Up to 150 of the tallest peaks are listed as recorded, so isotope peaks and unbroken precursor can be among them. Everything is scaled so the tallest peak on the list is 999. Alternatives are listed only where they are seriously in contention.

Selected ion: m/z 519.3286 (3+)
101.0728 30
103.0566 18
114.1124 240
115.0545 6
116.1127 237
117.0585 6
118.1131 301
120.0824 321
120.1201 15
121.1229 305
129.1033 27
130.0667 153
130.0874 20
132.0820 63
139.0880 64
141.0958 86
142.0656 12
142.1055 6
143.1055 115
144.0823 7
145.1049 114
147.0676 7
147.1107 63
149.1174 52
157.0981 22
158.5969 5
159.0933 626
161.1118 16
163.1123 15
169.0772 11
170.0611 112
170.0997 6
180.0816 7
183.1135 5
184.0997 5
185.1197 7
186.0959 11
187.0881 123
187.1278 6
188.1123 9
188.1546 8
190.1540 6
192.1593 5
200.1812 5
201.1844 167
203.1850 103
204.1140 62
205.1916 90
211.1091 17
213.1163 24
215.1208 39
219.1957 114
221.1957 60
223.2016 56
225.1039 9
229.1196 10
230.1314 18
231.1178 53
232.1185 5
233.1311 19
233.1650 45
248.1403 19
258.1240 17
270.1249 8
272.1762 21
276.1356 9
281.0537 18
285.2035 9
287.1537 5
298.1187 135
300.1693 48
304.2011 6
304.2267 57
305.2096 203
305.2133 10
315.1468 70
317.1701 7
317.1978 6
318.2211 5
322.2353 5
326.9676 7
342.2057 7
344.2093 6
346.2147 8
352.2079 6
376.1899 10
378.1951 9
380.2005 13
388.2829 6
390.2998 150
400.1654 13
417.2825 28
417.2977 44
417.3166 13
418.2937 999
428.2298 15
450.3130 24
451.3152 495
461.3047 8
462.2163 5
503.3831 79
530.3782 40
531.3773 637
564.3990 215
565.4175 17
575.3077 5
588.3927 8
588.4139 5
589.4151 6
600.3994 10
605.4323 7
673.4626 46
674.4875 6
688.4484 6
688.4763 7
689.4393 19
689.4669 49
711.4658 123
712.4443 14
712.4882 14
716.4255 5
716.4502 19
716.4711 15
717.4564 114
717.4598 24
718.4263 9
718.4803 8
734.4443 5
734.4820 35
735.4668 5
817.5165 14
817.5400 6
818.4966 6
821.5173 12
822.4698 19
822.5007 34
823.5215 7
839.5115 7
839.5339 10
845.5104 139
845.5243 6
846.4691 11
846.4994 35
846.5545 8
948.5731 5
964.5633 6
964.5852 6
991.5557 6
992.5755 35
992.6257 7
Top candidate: (itraq8)-IIWQFIK(itraq8)
Certainty: 0.99
Mods: an iTRAQ 8-plex tag on the N-terminus and an iTRAQ 8-plex tag on K7; Elemental formula: C63[13C]14H122N16[15N]2O15; Explained intensity: 58%; Cleavages seen: 6 of 6; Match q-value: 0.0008; Source protein: Isocitrate dehydrogenase [NADP] (IDH2, A0ABI7YM89); Taxon: Felis catus; Measured neutral mass: 1554.964 Da
Ions assigned: 114.1124 -> reporter | 116.1127 -> reporter | 118.1131 -> reporter | 120.1201 -> reporter | 121.1229 -> reporter | 159.0933 -> W immonium | 272.1762 -> int(IW-CO) | 300.1693 -> int(IW) | 305.2096 -> tag ion | 390.2998 -> a_1 | 418.2937 -> b_1 | 428.2298 -> int(IWQ) | 451.3152 -> y_1 | 503.3831 -> a_2 | 531.3773 -> b_2 | 564.3990 -> y_2 | 689.4669 -> a_3 | 711.4658 -> y_3 | 717.4598 -> b_3 | 817.5165 -> a_4 | 821.5173 -> y_4-H2O | 822.5007 -> y_4-NH3 | 845.5104 -> b_4 | 964.5852 -> a_5 | 992.5755 -> b_5

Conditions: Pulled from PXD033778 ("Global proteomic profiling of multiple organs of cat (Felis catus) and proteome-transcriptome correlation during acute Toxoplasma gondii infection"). The sample was taken from Felis catus. Experimental condition: time: 7 days post-infection. Protease: trypsin. Note that the instrument was TripleTOF 5600.